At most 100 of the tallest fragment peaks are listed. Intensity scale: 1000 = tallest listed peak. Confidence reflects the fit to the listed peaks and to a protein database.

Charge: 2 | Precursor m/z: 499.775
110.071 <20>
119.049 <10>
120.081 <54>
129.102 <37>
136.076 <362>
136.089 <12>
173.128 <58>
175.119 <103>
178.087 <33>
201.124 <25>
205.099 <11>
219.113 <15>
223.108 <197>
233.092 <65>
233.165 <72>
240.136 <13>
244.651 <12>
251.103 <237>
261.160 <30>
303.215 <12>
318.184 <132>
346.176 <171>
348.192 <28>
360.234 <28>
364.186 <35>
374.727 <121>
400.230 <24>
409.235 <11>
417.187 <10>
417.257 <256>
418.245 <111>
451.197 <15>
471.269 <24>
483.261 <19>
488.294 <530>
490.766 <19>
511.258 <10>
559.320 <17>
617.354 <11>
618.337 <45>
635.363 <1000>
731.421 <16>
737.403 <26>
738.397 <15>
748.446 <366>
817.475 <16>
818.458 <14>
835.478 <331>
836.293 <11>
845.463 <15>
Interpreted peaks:
Imm-F 120.081
Imm-Y 136.076
int. SI-CO 173.128
y1 175.119
int. SI 201.124
int. FA 219.113
a2 223.108
b2-H2O 233.092
int. IF-CO 233.165
y5++ 244.651
b2 251.103
int. IF 261.160
y2 303.215
y6++ 318.184
b3-H2O 346.176
int. SIF 348.192
y3 360.234
b3 364.186
y7++ 374.727
y4-NH3 400.230
y8-H2O++ 409.235
y4 417.257
y8++ 418.245
y5-NH3 471.269
a4 483.261
y5 488.294
precursor-H2O++ 490.766
b4 511.258
y6-NH3 618.337
y6 635.363
y7-NH3 731.421
y7 748.446
y8-H2O 817.475
y8-NH3 818.458
y8 835.478
Shortlist: {"YSIFAGGKR": 0.99}
Molecular formula: C46H71N13O12
Theoretical neutral mass: 997.5345 Da
Backbone bonds with an ion: 8 of 8
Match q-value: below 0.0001
Protein: Polyprenyl synthetase (Amuc_1264, B2URK4)
Protein positions: 41-49
Protein's organism: Akkermansia muciniphila
Measured neutral mass: 997.535 Da
Order not fixed by the main ion series: none

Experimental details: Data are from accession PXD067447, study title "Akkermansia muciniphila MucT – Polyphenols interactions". Material from Akkermansia muciniphila ATCC BAA-835 was analysed. Conditions of this sample: strain: MucT (ATCC BAA-835); material: cells; medium: basal medium; treatment: vehicle control; time: 21 h. Protease used: trypsin. Mass spectrometer Orbitrap Exploris 480, fragmentation HCD.